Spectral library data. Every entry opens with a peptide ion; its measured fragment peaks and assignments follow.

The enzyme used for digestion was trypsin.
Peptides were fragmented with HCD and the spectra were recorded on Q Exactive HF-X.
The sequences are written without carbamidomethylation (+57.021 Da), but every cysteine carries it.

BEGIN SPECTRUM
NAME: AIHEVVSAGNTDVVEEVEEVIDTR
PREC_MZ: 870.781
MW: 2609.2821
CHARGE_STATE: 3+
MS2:
Mz:120.083, I:68
Mz:175.121, I:151, ann:y1+
Mz:201.127, I:134, ann:int EV-CO
Mz:216.101, I:68, ann:int NT
Mz:229.122, I:244, ann:int EV
Mz:244.096, I:80
Mz:259.096, I:199, ann:int EE
Mz:272.176, I:568
Mz:276.170, I:999, ann:y2+
Mz:300.927, I:121
Mz:340.156, I:95, ann:int VEE-H2O
Mz:358.165, I:269, ann:int VEE
Mz:371.144, I:126
Mz:388.154, I:73, ann:int GNTD
Mz:391.199, I:575, ann:y3+
Mz:451.235, I:153, ann:b4+
Mz:457.233, I:61, ann:int VVEE
Mz:459.185, I:60
Mz:486.172, I:363
Mz:489.757, I:62, ann:b10++
Mz:504.285, I:506, ann:y4+
Mz:531.281, I:72, ann:b11-H2O++
Mz:540.284, I:152, ann:b11++
Mz:546.221, I:116
Mz:550.307, I:294, ann:b5+
Mz:571.261, I:61
Mz:588.795, I:191, ann:b12-H2O++
Mz:589.291, I:263, ann:b12-NH3++
Mz:597.799, I:383, ann:b12++
Mz:603.354, I:326, ann:y5+
Mz:638.331, I:86, ann:b13-H2O++
Mz:639.329, I:106
Mz:645.287, I:71
Mz:647.336, I:217, ann:b13++
Mz:649.376, I:466, ann:b6+
Mz:688.356, I:60, ann:b14-NH3++
Mz:696.866, I:83, ann:b14++
Mz:697.377, I:67
Mz:732.400, I:428, ann:y6+
Mz:734.390, I:61
Mz:736.410, I:123, ann:b7+
Mz:761.392, I:86, ann:b15++
Mz:789.436, I:182, ann:b8-H2O+
Mz:807.450, I:103, ann:b8+
Mz:808.426, I:63
Mz:825.905, I:83
Mz:826.414, I:132
Mz:843.428, I:85, ann:y7-H2O+
Mz:861.444, I:794, ann:y7+
Mz:864.473, I:104, ann:b9+
Mz:872.451, I:192
Mz:960.512, I:476, ann:y8+
Mz:978.519, I:77, ann:b10+
Mz:979.498, I:60
Mz:1071.536, I:61
Mz:1089.559, I:360, ann:y9+
Mz:1142.635, I:371
Mz:1194.592, I:244, ann:b12+
Mz:1200.588, I:81, ann:y10-H2O+
Mz:1218.601, I:520, ann:y10+
Mz:1293.658, I:230, ann:b13+
Mz:1317.674, I:298, ann:y11+
Mz:1392.719, I:102, ann:b14+
Mz:1393.728, I:110, ann:b14+ iso1
END SPECTRUM
Est. probability: 99%

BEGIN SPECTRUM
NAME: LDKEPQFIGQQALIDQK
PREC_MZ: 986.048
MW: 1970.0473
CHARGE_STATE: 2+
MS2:
Mz:109.557, I:37
Mz:109.612, I:32
Mz:129.104, I:440, ann:y1-H2O+
Mz:147.115, I:81, ann:y1+
Mz:165.086, I:35
Mz:195.116, I:35
Mz:226.122, I:134, ann:int PQ
Mz:240.137, I:83
Mz:244.133, I:84, ann:int DK
Mz:257.164, I:157, ann:y2-H2O+
Mz:258.148, I:280, ann:y2-NH3+
Mz:275.175, I:390, ann:y2+
Mz:300.949, I:72
Mz:337.155, I:45, ann:int EPQ-H2O
Mz:339.208, I:81, ann:b3-H2O+
Mz:346.213, I:43
Mz:355.166, I:63, ann:int EPQ
Mz:357.219, I:227, ann:b3+
Mz:360.203, I:32
Mz:373.183, I:111
Mz:390.204, I:372, ann:y3+
Mz:401.175, I:74
Mz:458.271, I:64, ann:a4+
Mz:459.299, I:72
Mz:468.251, I:275, ann:b4-H2O+
Mz:484.226, I:34
Mz:486.263, I:999, ann:b4+
Mz:498.274, I:39
Mz:503.290, I:203, ann:y4+
Mz:611.363, I:48
Mz:616.377, I:110, ann:y5+
Mz:687.415, I:101, ann:y6+
Mz:711.379, I:66, ann:b6+
Mz:726.387, I:47, ann:b13-NH3++
Mz:743.418, I:289, ann:y13++
Mz:798.443, I:38, ann:y7-NH3+
Mz:799.425, I:34, ann:y14-NH3++
Mz:815.474, I:66, ann:y7+
Mz:825.432, I:46
Mz:839.464, I:37
Mz:840.442, I:43, ann:b15-NH3++
Mz:857.432, I:32
Mz:858.447, I:117, ann:b7+
Mz:870.449, I:32
Mz:871.988, I:134, ann:y15++
Mz:929.503, I:36, ann:y16++
Mz:943.539, I:63, ann:y8+
Mz:967.498, I:52
Mz:971.535, I:206, ann:b8+
Mz:977.040, I:57, ann:parent-H2O++
Mz:977.534, I:114, ann:parent-NH3++
Mz:983.542, I:79
Mz:1000.556, I:425, ann:y9+
Mz:1052.470, I:50
Mz:1096.629, I:72
Mz:1113.643, I:175, ann:y10+
Mz:1211.656, I:102
Mz:1260.721, I:136, ann:y11+
Mz:1355.713, I:44, ann:b12+
Mz:1468.800, I:123, ann:b13+
Mz:1485.827, I:672, ann:y13+
Mz:1581.876, I:78, ann:b14+
Mz:1614.867, I:47, ann:y14+
Mz:1696.915, I:115, ann:b15+
END SPECTRUM
Est. probability: 99%

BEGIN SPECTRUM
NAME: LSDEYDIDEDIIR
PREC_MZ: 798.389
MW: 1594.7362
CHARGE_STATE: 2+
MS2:
Mz:120.083, I:152
Mz:129.104, I:175
Mz:133.088, I:329
Mz:136.078, I:897, ann:Y immonium
Mz:147.115, I:114
Mz:159.094, I:176
Mz:173.131, I:325, ann:a2+
Mz:175.122, I:422, ann:y1+
Mz:177.115, I:107
Mz:201.127, I:357, ann:b2+
Mz:202.086, I:113
Mz:203.069, I:149, ann:int SD
Mz:217.086, I:101, ann:int DE-CO
Mz:226.122, I:168
Mz:230.081, I:114
Mz:243.138, I:103
Mz:245.080, I:378, ann:int DE
Mz:258.112, I:226
Mz:261.094, I:103
Mz:288.208, I:253, ann:y2+
Mz:297.160, I:131
Mz:298.144, I:204, ann:b3-H2O+
Mz:299.143, I:553
Mz:300.944, I:136
Mz:302.140, I:116
Mz:316.155, I:311, ann:b3+
Mz:326.177, I:117
Mz:327.138, I:139
Mz:329.150, I:170
Mz:332.113, I:283, ann:int SDE
Mz:374.256, I:112
Mz:401.293, I:178, ann:y3+
Mz:408.144, I:120, ann:int DEY
Mz:417.203, I:133, ann:a4+
Mz:445.199, I:242, ann:b4+
Mz:476.205, I:121
Mz:489.286, I:104
Mz:496.275, I:110
Mz:516.324, I:156, ann:y4+
Mz:575.779, I:103
Mz:645.368, I:306, ann:y5+
Mz:691.363, I:150
Mz:692.368, I:155
Mz:723.288, I:109, ann:b6+
Mz:760.394, I:754, ann:y6+
Mz:780.423, I:216
Mz:789.409, I:115
Mz:821.408, I:117
Mz:873.481, I:495, ann:y7+
Mz:874.928, I:254
Mz:934.455, I:283
Mz:935.456, I:447
Mz:988.507, I:999, ann:y8+
Mz:1005.492, I:290
Mz:1006.494, I:537
Mz:1118.575, I:165
Mz:1119.580, I:324
Mz:1151.573, I:761, ann:y9+
Mz:1207.578, I:103
Mz:1248.620, I:211
Mz:1280.618, I:199, ann:y10+
Mz:1353.629, I:112
Mz:1395.644, I:289, ann:y11+
Mz:1482.680, I:163, ann:y12+
END SPECTRUM
Est. probability: 99%

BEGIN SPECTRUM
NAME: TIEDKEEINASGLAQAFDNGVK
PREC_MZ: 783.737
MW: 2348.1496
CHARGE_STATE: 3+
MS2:
Mz:101.073, I:92, ann:Q immonium
Mz:129.104, I:112, ann:y1-H2O+
Mz:143.120, I:79, ann:int GL-CO
Mz:147.115, I:166, ann:y1+
Mz:171.116, I:79, ann:int GL
Mz:175.122, I:82
Mz:185.167, I:78
Mz:186.090, I:81, ann:int NA
Mz:187.147, I:999, ann:a2+
Mz:189.090, I:112
Mz:199.183, I:213
Mz:200.106, I:147, ann:int AQ
Mz:215.142, I:479, ann:b2+
Mz:217.137, I:179
Mz:227.179, I:121
Mz:244.169, I:82
Mz:245.132, I:122
Mz:258.148, I:132, ann:int KE
Mz:270.149, I:191
Mz:284.201, I:140
Mz:303.207, I:80, ann:y3+
Mz:315.208, I:218
Mz:410.209, I:108
Mz:412.262, I:105
Mz:417.252, I:247, ann:y4+
Mz:428.220, I:140, ann:int EINA
Mz:430.723, I:112, ann:y8-H2O++
Mz:451.274, I:81
Mz:527.290, I:93
Mz:532.281, I:167, ann:y5+
Mz:536.769, I:120, ann:b9++
Mz:568.133, I:171
Mz:572.288, I:160, ann:b10++
Mz:606.803, I:86, ann:b11-H2O++
Mz:635.311, I:165, ann:b12-H2O++
Mz:644.317, I:82, ann:b12++
Mz:679.350, I:481, ann:y6+
Mz:690.872, I:140
Mz:691.373, I:345
Mz:750.388, I:665, ann:y7+
Mz:775.407, I:89
Mz:793.432, I:183
Mz:845.401, I:121, ann:b7+
Mz:860.436, I:101, ann:y8-H2O+
Mz:861.424, I:258, ann:y8-NH3+
Mz:878.449, I:452, ann:y8+
Mz:914.434, I:81
Mz:922.475, I:186
Mz:929.439, I:78
Mz:949.488, I:687, ann:y9+
Mz:958.484, I:169, ann:b8+
Mz:1023.525, I:726
Mz:1057.512, I:120
Mz:1062.572, I:104, ann:y10+
Mz:1119.595, I:218, ann:y11+
Mz:1122.596, I:284
Mz:1136.614, I:101
Mz:1137.612, I:117
Mz:1170.594, I:93
Mz:1206.624, I:149, ann:y12+
Mz:1223.637, I:107
Mz:1280.667, I:316
Mz:1287.625, I:212, ann:b12+
Mz:1340.703, I:105
END SPECTRUM
Est. probability: 99%

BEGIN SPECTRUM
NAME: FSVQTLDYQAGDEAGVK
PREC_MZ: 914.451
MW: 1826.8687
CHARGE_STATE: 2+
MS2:
Mz:101.073, I:127, ann:Q immonium
Mz:101.551, I:98
Mz:120.083, I:218, ann:F immonium
Mz:136.078, I:117, ann:Y immonium
Mz:147.115, I:165, ann:y1+
Mz:175.122, I:178
Mz:187.110, I:93, ann:int SV
Mz:207.116, I:119, ann:a2+
Mz:212.106, I:124, ann:int QT-H2O
Mz:217.101, I:157, ann:b2-H2O+
Mz:228.137, I:335, ann:int VQ
Mz:230.117, I:126, ann:int QT
Mz:235.111, I:337, ann:b2+
Mz:242.153, I:204
Mz:274.191, I:234
Mz:303.207, I:198, ann:y3+
Mz:309.185, I:90
Mz:315.171, I:140, ann:int SVQ
Mz:316.170, I:485, ann:b3-H2O+
Mz:329.187, I:93, ann:int VQT
Mz:334.182, I:97, ann:b3+
Mz:351.208, I:175
Mz:360.204, I:283
Mz:374.246, I:226, ann:y4+
Mz:398.210, I:102
Mz:441.205, I:98
Mz:462.241, I:203, ann:b4+
Mz:471.300, I:133
Mz:473.294, I:130
Mz:503.291, I:221, ann:y5+
Mz:527.264, I:110
Mz:545.280, I:167, ann:b5-H2O+
Mz:563.289, I:178, ann:b5+
Mz:618.853, I:257
Mz:658.364, I:91, ann:b6-H2O+
Mz:675.340, I:460, ann:y7+
Mz:700.351, I:124
Mz:711.886, I:144
Mz:714.436, I:232
Mz:728.349, I:238
Mz:738.864, I:220, ann:y14-H2O++
Mz:746.378, I:625, ann:y8+
Mz:793.421, I:213
Mz:799.383, I:210
Mz:849.959, I:93
Mz:850.472, I:91
Mz:857.414, I:167, ann:y9-NH3+
Mz:874.440, I:390, ann:y9+
Mz:904.989, I:193
Mz:905.482, I:411
Mz:941.564, I:119
Mz:1028.598, I:403
Mz:1037.504, I:651, ann:y10+
Mz:1099.633, I:408
Mz:1113.547, I:100
Mz:1152.533, I:999, ann:y11+
Mz:1201.663, I:91
Mz:1202.660, I:124
Mz:1236.700, I:208
Mz:1265.619, I:594, ann:y12+
Mz:1366.669, I:689, ann:y13+
Mz:1422.768, I:146
Mz:1477.698, I:140, ann:y14-NH3+
Mz:1494.743, I:131
END SPECTRUM
Est. probability: 99%